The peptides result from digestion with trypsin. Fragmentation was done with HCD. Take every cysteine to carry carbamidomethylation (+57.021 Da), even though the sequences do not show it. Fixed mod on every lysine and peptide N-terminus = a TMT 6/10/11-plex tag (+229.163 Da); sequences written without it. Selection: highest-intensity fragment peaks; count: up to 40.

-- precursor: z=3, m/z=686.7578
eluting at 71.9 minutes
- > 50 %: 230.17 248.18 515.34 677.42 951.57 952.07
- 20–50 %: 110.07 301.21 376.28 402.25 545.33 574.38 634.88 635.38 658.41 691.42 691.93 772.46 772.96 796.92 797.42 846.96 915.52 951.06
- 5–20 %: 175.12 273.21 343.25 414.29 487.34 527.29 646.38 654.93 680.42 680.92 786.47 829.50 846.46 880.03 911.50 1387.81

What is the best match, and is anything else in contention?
{"ATLPSPDKLPGFK": "99%"}

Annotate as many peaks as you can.
y1 +K 376.28; y4 +PGF 677.42; y6++ +KL 574.38; y8++ +PD 680.42; y10++ +PS 772.46; b1 +A 301.21; b2 +T 402.25; b3 +L 515.34; b7 911.50; b8++ +K 634.88; b9++ +L 691.42; a1 273.21; a3 487.34; whole tag 230.17; b8++ 13C 635.38; y8++ 13C 680.92; b9++ 13C 691.93; y10++ 13C 772.96

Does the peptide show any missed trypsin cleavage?
1, on the C-terminal side of K8.

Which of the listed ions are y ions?
y1, y4, y6, y8 and y10.

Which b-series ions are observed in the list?
b1, b2, b3, b7, b8 and b9.

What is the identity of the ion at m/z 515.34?
What appears at m/z 515.34 is b3, namely the first 3 residues (ATL), charge 1+.